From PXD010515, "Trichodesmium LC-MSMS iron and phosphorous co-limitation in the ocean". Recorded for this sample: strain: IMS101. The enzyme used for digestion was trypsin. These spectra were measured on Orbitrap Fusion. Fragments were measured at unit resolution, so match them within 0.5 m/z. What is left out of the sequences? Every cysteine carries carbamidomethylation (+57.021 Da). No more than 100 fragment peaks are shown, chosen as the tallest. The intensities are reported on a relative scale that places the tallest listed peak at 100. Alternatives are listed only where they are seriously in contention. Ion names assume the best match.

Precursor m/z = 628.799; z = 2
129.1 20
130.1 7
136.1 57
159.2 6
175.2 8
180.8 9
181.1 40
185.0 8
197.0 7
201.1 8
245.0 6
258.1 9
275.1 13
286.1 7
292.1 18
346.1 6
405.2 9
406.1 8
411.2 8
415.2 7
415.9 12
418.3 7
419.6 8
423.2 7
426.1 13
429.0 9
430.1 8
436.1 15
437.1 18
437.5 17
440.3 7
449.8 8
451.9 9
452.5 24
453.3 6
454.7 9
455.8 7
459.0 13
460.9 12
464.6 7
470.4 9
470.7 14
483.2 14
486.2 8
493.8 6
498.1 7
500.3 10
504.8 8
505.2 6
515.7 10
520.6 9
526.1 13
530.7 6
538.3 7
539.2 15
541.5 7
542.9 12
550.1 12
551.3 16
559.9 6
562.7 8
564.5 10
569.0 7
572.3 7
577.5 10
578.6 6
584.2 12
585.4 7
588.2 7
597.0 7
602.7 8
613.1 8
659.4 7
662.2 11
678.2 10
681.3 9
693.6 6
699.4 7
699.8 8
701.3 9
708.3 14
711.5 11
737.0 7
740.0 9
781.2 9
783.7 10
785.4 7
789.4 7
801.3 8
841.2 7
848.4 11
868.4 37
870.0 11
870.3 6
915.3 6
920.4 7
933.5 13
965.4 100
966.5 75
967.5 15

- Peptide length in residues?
  10 residues.

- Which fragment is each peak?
  175.2 → y1
423.2 → y3
551.3 → y4
781.2 → y6
868.4 → y7
965.4 → y8
483.2 → y8^2+
292.1 → b2
258.1 → y2-H2O
405.2 → y3-H2O
275.1 → b2-NH3
966.5 → y8 13C

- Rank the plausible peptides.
  YQPSTEQFTR 99%

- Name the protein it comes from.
  Uncharacterized protein (Tery_2394, Q112G2), residues 81 to 90.

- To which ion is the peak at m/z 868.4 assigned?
  At m/z 868.4 the ion is y7, which denotes the last 7 residues (STEQFTR), charge 1+.

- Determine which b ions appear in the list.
  b2.